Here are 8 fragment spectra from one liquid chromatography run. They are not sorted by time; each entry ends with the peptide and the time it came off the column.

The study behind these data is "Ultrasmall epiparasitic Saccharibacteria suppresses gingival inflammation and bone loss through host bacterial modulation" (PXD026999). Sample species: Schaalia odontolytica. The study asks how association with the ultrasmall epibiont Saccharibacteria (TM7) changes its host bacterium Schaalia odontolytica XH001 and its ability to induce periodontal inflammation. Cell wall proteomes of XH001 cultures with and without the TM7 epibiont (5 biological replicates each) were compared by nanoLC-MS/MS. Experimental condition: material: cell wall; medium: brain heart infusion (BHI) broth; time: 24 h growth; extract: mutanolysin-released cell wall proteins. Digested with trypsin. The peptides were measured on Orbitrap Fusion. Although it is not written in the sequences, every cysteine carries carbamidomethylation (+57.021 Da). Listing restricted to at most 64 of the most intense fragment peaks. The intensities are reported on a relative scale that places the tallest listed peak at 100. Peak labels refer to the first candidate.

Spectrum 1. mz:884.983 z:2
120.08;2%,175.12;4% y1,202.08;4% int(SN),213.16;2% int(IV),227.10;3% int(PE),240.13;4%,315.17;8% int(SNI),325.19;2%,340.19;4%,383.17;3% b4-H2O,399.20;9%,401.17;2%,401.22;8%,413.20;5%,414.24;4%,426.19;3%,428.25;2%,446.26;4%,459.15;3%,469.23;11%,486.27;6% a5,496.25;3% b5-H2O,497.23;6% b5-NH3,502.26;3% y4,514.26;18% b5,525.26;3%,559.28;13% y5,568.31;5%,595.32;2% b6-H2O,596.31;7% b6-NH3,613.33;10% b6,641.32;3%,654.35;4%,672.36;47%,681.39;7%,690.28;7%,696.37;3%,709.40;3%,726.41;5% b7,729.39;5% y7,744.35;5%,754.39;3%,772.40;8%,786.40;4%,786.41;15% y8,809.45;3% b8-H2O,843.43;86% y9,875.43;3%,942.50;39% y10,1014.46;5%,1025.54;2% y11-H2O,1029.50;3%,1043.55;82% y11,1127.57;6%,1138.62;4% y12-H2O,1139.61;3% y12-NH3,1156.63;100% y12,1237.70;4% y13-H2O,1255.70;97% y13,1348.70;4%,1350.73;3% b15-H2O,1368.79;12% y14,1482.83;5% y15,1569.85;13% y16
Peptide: AQSNIVLTVGGGIGTPER
Estimated probability: 99%
tR = 152.5 min

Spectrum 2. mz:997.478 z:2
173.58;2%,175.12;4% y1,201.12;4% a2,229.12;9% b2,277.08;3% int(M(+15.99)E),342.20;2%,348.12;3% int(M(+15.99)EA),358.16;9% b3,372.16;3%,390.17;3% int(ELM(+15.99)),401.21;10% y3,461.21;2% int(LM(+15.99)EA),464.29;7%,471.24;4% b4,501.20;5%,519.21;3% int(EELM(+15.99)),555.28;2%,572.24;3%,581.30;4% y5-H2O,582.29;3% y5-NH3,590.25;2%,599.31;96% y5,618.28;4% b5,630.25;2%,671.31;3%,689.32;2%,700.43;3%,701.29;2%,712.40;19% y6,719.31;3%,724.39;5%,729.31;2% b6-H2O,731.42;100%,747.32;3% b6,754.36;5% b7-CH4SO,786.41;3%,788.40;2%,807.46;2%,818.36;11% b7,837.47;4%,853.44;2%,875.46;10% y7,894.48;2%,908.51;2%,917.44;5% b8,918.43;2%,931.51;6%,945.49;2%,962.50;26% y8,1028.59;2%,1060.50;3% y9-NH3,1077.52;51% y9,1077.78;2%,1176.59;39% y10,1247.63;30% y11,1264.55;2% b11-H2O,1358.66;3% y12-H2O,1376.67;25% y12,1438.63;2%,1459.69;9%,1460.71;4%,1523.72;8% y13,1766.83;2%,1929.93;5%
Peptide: VEELM(+15.99)EAVDSYIPTPER
Estimated probability: 99%
tR = 155.5 min

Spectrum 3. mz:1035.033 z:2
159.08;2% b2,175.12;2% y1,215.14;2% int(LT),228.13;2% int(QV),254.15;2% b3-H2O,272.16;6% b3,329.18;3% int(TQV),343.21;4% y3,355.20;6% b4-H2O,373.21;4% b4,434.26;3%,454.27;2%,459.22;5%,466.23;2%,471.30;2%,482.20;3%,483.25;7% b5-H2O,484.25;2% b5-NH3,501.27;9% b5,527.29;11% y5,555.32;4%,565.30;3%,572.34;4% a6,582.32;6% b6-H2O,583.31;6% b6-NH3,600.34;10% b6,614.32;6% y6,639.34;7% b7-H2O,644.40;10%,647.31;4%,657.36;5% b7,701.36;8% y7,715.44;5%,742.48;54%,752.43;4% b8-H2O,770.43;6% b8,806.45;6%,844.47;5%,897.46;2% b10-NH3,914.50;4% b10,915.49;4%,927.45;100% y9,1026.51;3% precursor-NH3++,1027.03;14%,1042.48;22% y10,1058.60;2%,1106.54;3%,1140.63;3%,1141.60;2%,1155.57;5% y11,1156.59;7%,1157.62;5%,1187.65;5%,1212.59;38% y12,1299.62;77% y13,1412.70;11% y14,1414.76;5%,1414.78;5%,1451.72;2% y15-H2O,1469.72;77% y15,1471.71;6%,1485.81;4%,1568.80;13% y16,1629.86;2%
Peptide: TGLTQVGISGLDPESSPSPAR
Estimated probability: 99%
tR = 150.1 min

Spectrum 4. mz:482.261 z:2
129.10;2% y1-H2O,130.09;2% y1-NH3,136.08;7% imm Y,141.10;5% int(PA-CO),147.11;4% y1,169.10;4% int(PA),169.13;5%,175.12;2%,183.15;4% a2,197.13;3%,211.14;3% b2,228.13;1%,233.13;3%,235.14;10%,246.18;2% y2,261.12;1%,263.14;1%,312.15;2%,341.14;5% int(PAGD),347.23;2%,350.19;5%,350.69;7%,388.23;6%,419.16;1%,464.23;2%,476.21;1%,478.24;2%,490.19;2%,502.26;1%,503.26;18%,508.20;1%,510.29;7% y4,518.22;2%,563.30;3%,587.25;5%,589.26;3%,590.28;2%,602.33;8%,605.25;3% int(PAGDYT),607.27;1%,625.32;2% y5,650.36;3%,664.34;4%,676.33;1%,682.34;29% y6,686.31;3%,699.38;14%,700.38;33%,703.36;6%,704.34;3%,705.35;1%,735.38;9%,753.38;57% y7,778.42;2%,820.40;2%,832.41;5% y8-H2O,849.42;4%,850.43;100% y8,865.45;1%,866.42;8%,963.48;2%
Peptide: LPAGDYTVK
Estimated probability: 99%
tR = 139.2 min

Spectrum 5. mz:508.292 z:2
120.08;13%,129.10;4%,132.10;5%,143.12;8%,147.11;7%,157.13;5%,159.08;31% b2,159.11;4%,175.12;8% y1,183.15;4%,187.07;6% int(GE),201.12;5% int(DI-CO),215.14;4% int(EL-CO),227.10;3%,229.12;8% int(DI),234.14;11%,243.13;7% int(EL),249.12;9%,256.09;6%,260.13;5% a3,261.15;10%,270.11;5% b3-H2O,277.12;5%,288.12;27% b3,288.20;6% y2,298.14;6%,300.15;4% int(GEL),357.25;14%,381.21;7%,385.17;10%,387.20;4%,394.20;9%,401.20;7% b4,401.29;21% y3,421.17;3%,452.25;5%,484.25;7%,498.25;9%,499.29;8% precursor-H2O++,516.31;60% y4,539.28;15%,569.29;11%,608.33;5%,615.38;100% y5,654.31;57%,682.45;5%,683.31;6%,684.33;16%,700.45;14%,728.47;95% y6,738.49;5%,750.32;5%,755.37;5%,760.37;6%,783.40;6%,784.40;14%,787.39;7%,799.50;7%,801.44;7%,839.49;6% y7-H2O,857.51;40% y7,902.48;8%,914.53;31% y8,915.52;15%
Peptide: TGELVDIIR
Estimated probability: 99%
tR = 158.1 min

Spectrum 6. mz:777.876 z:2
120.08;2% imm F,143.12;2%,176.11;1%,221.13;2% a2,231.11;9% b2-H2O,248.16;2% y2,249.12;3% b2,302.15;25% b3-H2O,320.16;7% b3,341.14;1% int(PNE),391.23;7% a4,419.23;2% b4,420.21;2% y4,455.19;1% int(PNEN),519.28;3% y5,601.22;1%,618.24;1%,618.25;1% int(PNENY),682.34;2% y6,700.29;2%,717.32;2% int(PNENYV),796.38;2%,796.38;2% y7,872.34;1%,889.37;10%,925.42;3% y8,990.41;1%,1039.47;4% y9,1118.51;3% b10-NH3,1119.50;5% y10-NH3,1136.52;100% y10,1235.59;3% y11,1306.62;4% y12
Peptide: FTAVPNENYVGDTK
Estimated probability: 99%
tR = 139.2 min

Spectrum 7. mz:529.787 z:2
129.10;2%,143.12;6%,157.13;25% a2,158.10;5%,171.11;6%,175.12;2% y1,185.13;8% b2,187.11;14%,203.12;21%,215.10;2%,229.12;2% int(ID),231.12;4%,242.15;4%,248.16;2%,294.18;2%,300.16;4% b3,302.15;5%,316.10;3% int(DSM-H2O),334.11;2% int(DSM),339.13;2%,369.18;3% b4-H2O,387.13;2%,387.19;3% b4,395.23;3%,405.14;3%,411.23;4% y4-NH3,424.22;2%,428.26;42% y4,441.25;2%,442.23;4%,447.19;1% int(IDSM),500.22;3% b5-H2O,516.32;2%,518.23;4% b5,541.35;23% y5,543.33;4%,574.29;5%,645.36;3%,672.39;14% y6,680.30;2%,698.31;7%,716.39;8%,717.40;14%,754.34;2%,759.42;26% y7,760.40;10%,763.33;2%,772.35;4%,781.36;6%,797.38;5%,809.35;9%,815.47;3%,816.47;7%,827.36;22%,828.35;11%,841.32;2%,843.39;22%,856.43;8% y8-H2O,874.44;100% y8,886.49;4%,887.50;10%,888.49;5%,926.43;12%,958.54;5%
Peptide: AIDSMIPVGR
Estimated probability: 99%
tR = 154.9 min

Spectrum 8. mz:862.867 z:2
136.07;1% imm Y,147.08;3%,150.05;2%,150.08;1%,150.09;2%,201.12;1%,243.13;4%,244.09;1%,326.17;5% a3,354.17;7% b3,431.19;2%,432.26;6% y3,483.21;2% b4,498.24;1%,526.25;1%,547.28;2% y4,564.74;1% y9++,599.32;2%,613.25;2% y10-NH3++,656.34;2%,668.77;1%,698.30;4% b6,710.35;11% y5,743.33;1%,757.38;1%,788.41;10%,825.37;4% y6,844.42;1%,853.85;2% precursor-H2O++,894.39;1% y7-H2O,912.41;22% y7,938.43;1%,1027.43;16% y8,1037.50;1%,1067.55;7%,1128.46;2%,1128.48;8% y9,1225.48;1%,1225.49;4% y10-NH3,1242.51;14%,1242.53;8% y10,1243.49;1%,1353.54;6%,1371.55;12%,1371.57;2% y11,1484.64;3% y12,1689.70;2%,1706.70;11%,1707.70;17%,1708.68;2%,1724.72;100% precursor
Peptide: (-17.03)-QEIENTDSDYDREK
Estimated probability: 99%
tR = 121.1 min